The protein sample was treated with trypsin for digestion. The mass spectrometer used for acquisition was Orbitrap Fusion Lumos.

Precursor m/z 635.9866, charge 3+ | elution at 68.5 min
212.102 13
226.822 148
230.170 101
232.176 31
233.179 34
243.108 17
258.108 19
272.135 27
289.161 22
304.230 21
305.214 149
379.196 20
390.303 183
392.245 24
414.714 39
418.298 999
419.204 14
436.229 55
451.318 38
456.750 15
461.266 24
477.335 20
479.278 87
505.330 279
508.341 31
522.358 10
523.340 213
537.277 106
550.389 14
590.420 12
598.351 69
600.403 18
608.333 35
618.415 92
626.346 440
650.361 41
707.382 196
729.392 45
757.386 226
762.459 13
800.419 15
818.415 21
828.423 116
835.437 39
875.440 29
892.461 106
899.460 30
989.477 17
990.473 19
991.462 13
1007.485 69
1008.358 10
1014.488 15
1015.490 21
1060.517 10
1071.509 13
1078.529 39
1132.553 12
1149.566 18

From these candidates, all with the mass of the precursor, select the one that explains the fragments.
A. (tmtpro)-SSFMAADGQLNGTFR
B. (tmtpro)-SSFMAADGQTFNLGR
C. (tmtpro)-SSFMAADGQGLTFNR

Option C: (tmtpro)-SSFMAADGQGLTFNR.

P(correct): 0.99
Peak labels: 626.346 (b3) | 757.386 (b4) | 707.382 (y6) | 305.214 (whole tag) | 828.423 (b5) | 892.461 (y8) | 537.277 (y4) | 479.278 (b2) | 598.351 (a3) | 1007.485 (y9) | 436.229 (y3) | 729.392 (a4) | 650.361 (y5) | 1078.529 (y10) | 835.437 (y7) | 608.333 (b3-H2O) | 899.460 (b6) | 875.440 (y8-NH3) | 272.135 (y2-NH3) | 392.245 (b1) | 461.266 (b2-H2O) | 289.161 (y2) | 818.415 (y7-NH3) | 258.108 (int. AAD) | 990.473 (y9-H2O M+1) | 1149.566 (y11) | 989.477 (y9-H2O) | 243.108 (int. GQG) | 1014.488 (b7) | 419.204 (y3-NH3) | 1071.509 (b8) | 1060.517 (y10-H2O)